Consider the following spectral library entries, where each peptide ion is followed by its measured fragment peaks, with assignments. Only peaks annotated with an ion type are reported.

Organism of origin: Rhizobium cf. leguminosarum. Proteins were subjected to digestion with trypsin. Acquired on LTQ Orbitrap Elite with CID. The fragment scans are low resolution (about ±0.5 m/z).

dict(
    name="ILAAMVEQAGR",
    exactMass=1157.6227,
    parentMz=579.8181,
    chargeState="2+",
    ions={1045.45: (4, "y10"), 984.51: (5, "b10"), 933.46: (41, "y9 iso1"), 932.40: (100, "y9"), 928.54: (7, "b9 iso1"), 927.45: (25, "b9"), 862.45: (16, "y8 iso1"), 861.38: (41, "y8"), 857.37: (8, "b8 iso1"), 856.43: (13, "b8"), 791.39: (17, "y7 iso1"), 790.35: (60, "y7"), 728.36: (13, "b7"), 660.27: (12, "y6 iso1"), 659.23: (60, "y6"), 600.26: (7, "b6 iso1"), 599.28: (36, "b6"), 571.20: (30, "precursor-H2O++"), 561.26: (26, "y5 iso1"), 560.20: (54, "y5"), 501.31: (5, "b5 iso1"), 500.21: (31, "b5"), 472.19: (10, "a5"), 466.60: (17, "y9++"), 431.15: (25, "y4"), 370.13: (5, "b4 iso1"), 369.09: (15, "b4"), 341.17: (7, "a4"), 303.01: (13, "y3"), 298.11: (20, "b3"), 231.93: (17, "y2"), 226.98: (21, "b2"), 199.01: (17, "a2")}
)
Certainty: 0.99

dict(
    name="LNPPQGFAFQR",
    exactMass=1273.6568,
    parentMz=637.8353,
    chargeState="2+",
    ions={1048.40: (3, "y9 iso1"), 1047.37: (6, "y9"), 825.28: (1, "b8"), 524.16: (100, "y9++"), 521.15: (1, "y4")}
)
Certainty: 0.99

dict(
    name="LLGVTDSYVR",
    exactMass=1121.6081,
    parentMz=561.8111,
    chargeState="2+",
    ions={897.38: (23, "y8 iso1"), 896.35: (100, "y8"), 840.30: (2, "y7 iso1"), 839.34: (7, "y7"), 741.27: (15, "y6 iso1"), 740.27: (81, "y6"), 640.24: (3, "y5 iso1"), 639.21: (12, "y5"), 599.26: (3, "b6"), 552.79: (27, "precursor-H2O++"), 524.17: (6, "y4"), 505.16: (10, "y9++"), 484.22: (4, "b5"), 448.66: (13, "y8++"), 437.17: (2, "y3"), 383.14: (14, "b4"), 355.16: (23, "a4"), 284.01: (11, "b3"), 274.00: (3, "y2"), 226.98: (19, "b2"), 198.99: (20, "a2")}
)
Certainty: 0.99

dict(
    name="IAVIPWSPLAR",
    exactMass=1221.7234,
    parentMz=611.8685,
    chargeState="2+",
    ions={1038.49: (3, "y9"), 977.47: (2, "b9"), 940.46: (2, "y8 iso1"), 939.53: (6, "y8"), 827.37: (30, "y7 iso1"), 826.37: (100, "y7"), 602.78: (12, "precursor-H2O++"), 470.18: (5, "y8++"), 413.64: (11, "y7++"), 398.24: (2, "b4 iso1"), 397.18: (17, "b4"), 369.17: (14, "a4"), 341.11: (2, "y3-H2O"), 284.01: (23, "b3"), 184.99: (3, "b2")}
)
Certainty: 0.99

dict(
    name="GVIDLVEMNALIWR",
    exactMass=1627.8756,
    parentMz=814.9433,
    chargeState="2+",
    ions={1454.59: (26, "b13"), 1341.48: (11, "y11-H2O"), 1269.61: (14, "b12 iso1"), 1268.47: (64, "b12"), 1250.45: (13, "b12-H2O"), 1156.38: (33, "b11 iso1"), 1155.54: (50, "b11"), 1138.45: (19, "b11-NH3"), 1132.45: (8, "y9 iso1"), 1131.46: (17, "y9"), 1043.38: (13, "b10 iso1"), 1042.39: (23, "b10"), 1033.37: (36, "y8 iso1"), 1032.37: (50, "y8"), 971.31: (8, "b9"), 904.28: (7, "y7 iso1"), 903.27: (33, "y7"), 857.19: (10, "b8"), 772.27: (30, "y6"), 658.20: (10, "y5"), 597.26: (12, "b6"), 588.24: (7, "y4 iso1"), 587.16: (32, "y4"), 498.14: (13, "b5"), 475.07: (17, "y3 iso1"), 474.08: (100, "y3"), 470.07: (5, "a5"), 384.99: (12, "b4"), 361.01: (56, "y2"), 343.06: (5, "y2-H2O")}
)
Certainty: 0.99

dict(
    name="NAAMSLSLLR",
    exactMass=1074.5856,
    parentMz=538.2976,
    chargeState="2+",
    ions={891.31: (12, "y8 iso1"), 890.36: (76, "y8"), 820.37: (18, "y7 iso1"), 819.35: (100, "y7"), 688.28: (83, "y6"), 601.35: (22, "y5"), 529.16: (89, "precursor-H2O++"), 488.18: (27, "y4"), 481.19: (12, "y9++"), 401.25: (18, "y3"), 388.02: (30, "b4"), 370.99: (11, "b4-NH3"), 287.93: (15, "y2"), 256.87: (44, "b3"), 185.85: (24, "b2"), 174.85: (11, "y1")}
)
Certainty: 0.99